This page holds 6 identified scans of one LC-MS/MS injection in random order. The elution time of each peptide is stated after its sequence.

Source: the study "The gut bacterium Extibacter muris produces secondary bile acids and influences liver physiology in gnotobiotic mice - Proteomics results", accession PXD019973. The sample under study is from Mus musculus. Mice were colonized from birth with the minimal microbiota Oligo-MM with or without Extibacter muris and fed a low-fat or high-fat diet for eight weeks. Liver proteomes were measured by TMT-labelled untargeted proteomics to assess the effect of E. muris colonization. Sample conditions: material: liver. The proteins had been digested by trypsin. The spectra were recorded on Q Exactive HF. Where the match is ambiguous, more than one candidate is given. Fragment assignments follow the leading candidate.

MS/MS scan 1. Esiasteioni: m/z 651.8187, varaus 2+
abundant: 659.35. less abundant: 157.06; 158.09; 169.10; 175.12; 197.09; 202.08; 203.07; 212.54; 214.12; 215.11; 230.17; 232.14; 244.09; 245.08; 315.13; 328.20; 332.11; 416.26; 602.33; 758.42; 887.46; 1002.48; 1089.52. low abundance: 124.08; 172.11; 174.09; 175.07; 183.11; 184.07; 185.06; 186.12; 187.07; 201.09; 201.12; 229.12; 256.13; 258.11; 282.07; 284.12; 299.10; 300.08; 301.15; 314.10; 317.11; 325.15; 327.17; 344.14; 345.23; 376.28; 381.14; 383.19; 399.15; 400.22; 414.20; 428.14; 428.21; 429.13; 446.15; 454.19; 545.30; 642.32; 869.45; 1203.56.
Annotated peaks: 659.35 is y7 | 758.42 is y8 | 416.26 is y4 | 175.12 is y1 | 214.12 is b2 | 315.13 is GGEA internal | 887.46 is y9 | 1089.52 is y11 | 197.09 is b2-17 | 202.08 is NS internal | 158.09 is y1-17 | 232.14 is y2 | 203.07 is SD internal | 244.09 is GGE internal | 332.11 is SDE internal | 602.33 is y6 | 215.11 is y2-17 | 245.08 is DE internal | 1002.48 is y10 | 328.20 is y3-17 | 869.45 is y9-18 | 258.11 is GEA internal | 201.09 is EA internal | 185.06 is SD-18 internal | 345.23 is y3 | 299.10 is NSD-18 internal | 317.11 is NSD internal | 186.12 is a2 | 314.10 is SDE-18 internal | 399.15 is b4-17 | 284.12 is b3-17 | 175.07 is SD-28 internal | 187.07 is GE internal | 184.07 is NS-18 internal | 174.09 is NS-28 internal | 344.14 is DEV internal | 545.30 is y5 | 229.12 is EV internal | 642.32 is y7-17 | 446.15 is NSDE internal | 301.15 is b3 | 1203.56 is y12 | 201.12 is EV-28 internal
Best hit: VNSDEVGGEALGR
Match confidence: almost certain, 99%
Competing matches: none in contention
RT (min): 36.3

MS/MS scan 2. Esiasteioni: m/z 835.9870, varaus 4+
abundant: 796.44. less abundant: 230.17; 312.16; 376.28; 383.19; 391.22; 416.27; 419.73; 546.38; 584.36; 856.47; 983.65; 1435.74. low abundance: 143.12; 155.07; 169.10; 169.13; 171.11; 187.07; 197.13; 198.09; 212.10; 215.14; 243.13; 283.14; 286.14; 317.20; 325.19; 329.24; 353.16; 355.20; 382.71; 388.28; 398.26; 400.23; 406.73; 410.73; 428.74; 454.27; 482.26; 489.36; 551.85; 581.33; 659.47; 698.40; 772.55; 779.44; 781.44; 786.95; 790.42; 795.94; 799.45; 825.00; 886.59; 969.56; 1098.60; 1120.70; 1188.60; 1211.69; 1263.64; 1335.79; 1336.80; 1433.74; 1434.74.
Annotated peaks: 416.27 is b2 | 983.65 is y7 | 856.47 is b7 | 383.19 is PVDA internal | 312.16 is PVD internal | 546.38 is y3 | 230.17 is tag ion | 376.28 is y1 | 584.36 is b4 | 698.40 is b5 | 659.47 is y4 | 1098.60 is b9 | 317.20 is b1 | 482.26 is PVDAV internal | 388.28 is a2 | 286.14 is VDA internal | 489.36 is y2 | 799.45 is b6 | 325.19 is PNI internal | 398.26 is b2-18 | 581.33 is PVDAVV internal | 772.55 is y5 | 886.59 is y6 | 1211.69 is b10 | 781.44 is b6-18 | 1120.70 is y8 | 283.14 is PAN internal | 353.16 is SQH internal | 969.56 is b8 | 1336.80 is y10 13C | 825.00 is y13^2+ | 1335.79 is y10
Best hit: (+229.16)-SVPANTGLELPVDAVVTLSQHPNIIGLK(+229.16)
Match confidence: almost certain, 99%
Competing matches: none in contention
RT (min): 108.2

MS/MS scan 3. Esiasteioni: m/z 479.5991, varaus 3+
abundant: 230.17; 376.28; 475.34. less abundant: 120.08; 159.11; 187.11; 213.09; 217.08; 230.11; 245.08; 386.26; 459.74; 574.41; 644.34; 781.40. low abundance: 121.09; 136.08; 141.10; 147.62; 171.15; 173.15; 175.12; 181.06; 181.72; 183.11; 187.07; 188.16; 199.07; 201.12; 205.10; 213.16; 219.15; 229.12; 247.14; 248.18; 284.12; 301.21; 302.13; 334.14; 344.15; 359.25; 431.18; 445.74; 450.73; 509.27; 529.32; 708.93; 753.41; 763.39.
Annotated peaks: 376.28 is y1 | 230.17 is tag ion | 475.34 is y2 | 159.11 is a2 | 120.08 is F immonium | 245.08 is DE internal | 217.08 is DE-28 internal | 187.11 is b2 | 574.41 is y3 | 344.15 is VDE internal | 302.13 is b3 | 187.07 is GE internal | 334.14 is FGE internal | 431.18 is b4 | 219.15 is VF-28 internal | 205.10 is FG internal | 201.12 is EV-28 internal | 229.12 is EV internal | 359.25 is y1-17 | 247.14 is VF internal | 284.12 is b3-18
Best hit: SVDEVFGEVVK(+229.16)
Match confidence: almost certain, 99%
Competing matches: none in contention
RT (min): 73.4

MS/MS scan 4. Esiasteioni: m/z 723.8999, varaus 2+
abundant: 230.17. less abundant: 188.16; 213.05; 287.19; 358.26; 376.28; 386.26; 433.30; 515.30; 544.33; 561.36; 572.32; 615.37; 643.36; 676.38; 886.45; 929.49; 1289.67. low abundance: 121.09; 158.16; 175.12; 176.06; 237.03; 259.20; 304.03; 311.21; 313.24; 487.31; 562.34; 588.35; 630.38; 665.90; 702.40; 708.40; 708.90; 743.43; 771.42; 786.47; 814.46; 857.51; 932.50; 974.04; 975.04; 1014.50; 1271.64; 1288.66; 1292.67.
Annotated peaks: 230.17 is tag ion | 561.36 is y3 | 886.45 is b7 | 376.28 is y1 | 358.26 is a2 | 287.19 is b1 | 515.30 is b3 | 433.30 is y2 | 676.38 is y4 | 386.26 is b2 | 544.33 is y3-17 | 643.36 is b5 | 615.37 is a5 | 572.32 is b4 | 487.31 is a3 | 771.42 is b6 | 932.50 is y7 | 1014.50 is b8 | 743.43 is a6 | 259.20 is a1
Best hit: (+229.16)-GVEGAQN(+0.98)QGK(+229.16)
Match confidence: almost certain, 99%
Competing matches: none in contention
RT (min): 32.3

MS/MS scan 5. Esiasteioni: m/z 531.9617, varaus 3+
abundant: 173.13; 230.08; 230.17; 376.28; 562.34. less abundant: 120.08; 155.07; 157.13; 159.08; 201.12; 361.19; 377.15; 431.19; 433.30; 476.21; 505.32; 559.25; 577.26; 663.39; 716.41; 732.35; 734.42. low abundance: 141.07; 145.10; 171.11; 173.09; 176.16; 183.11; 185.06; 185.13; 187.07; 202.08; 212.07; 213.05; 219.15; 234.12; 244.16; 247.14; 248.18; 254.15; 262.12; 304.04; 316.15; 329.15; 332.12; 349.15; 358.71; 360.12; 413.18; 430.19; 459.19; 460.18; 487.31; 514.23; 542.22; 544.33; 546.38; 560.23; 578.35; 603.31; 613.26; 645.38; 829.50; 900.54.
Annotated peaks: 173.13 is a2 | 376.28 is y1 | 562.34 is y3 | 230.08 is DN internal | 230.17 is tag ion | 120.08 is F immonium | 505.32 is y2 | 663.39 is y4 | 377.15 is DNF internal | 716.41 is y5-18 | 201.12 is b2 | 577.26 is b5 | 734.42 is y5 | 476.21 is VDNF internal | 159.08 is TG internal | 157.13 is AL-28 internal | 559.25 is b5-18 | 361.19 is NFV internal | 219.15 is FV-28 internal | 185.13 is AL internal | 234.12 is NF-28 internal | 900.54 is y7-18 | 247.14 is FV internal | 430.19 is b4 | 141.07 is TG-18 internal | 487.31 is y2-18 | 829.50 is y6-18 | 329.15 is VDN internal | 262.12 is NF internal | 316.15 is b3 | 171.11 is VA internal | 173.09 is AT internal | 645.38 is y4-18 | 358.71 is y5-18^2+ | 560.23 is b5-17 | 202.08 is DN-28 internal | 145.10 is AT-28 internal | 544.33 is y3-18 | 183.11 is b2-18 | 244.16 is y2-18^2+ | 187.07 is GE internal
Best hit: TVDNFVALATGEK(+229.16)
Match confidence: almost certain, 99%
Competing matches: none in contention
RT (min): 78.4

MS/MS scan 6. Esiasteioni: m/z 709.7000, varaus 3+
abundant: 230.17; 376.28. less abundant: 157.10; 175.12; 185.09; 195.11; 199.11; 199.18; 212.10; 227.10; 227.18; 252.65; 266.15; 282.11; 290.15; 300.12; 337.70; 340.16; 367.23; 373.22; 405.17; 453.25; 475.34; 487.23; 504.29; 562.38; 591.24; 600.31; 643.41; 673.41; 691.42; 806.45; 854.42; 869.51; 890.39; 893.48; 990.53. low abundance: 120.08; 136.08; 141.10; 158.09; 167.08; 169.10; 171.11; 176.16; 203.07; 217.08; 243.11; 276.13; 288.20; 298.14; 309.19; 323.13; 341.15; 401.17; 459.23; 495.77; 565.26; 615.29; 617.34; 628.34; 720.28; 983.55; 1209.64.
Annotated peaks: 376.28 is y1 | 230.17 is tag ion | 562.38 is y3 | 340.16 is PNQ internal | 475.34 is y2 | 337.70 is y4-17^2+ | 893.48 is y6 | 854.42 is b8-18 | 691.42 is y4 | 300.12 is PSD internal | 990.53 is y7 | 266.15 is PPA internal | 806.45 is y5 | 487.23 is PNQF internal | 453.25 is b4 | 282.11 is PSD-18 internal | 600.31 is b5 | 673.41 is y4-18 | 120.08 is F immonium | 495.77 is y7^2+ | 615.29 is PNQFQ internal | 628.34 is y10^2+ | 565.26 is PPAPSD internal
Best hit: IPNQFQGSPPAPSDESVK(+229.16)
Match confidence: almost certain, 99%
Competing matches: none in contention
RT (min): 55.2